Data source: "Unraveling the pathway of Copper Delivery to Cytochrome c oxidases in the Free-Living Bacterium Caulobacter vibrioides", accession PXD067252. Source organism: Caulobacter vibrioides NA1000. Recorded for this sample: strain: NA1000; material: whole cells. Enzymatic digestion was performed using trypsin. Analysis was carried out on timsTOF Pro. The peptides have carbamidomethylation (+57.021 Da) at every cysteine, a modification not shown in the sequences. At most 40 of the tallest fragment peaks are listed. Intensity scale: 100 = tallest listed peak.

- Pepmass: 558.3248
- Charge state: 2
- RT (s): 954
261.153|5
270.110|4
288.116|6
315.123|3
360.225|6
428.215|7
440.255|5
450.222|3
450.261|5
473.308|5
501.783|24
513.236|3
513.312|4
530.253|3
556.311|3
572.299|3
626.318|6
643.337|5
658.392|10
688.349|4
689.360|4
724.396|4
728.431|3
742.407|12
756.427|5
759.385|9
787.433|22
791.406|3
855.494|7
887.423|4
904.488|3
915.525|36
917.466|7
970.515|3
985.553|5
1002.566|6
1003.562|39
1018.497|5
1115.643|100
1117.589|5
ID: ISKENALVNK - 99%
Modifications: none
Calculated mass: 1114.6346 Da
Mass error: +0.4 ppm
Matched intensity: 65%
Cleavages seen: 8 of 9
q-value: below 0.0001
Organism: Caulobacter vibrioides
Assigned peaks: y2 at 261.153, y3 at 360.225, y4 at 473.308, y6 at 658.392, y7 at 787.433, y8 at 915.525, y9 at 1002.566, y9(2+) at 501.783, b5 at 572.299, b6 at 643.337, b7 at 756.427, b8 at 855.494, b4-H2O at 440.255, b6-NH3 at 626.318, a7 at 728.431, precursor at 1115.643, internal-ENAL at 428.215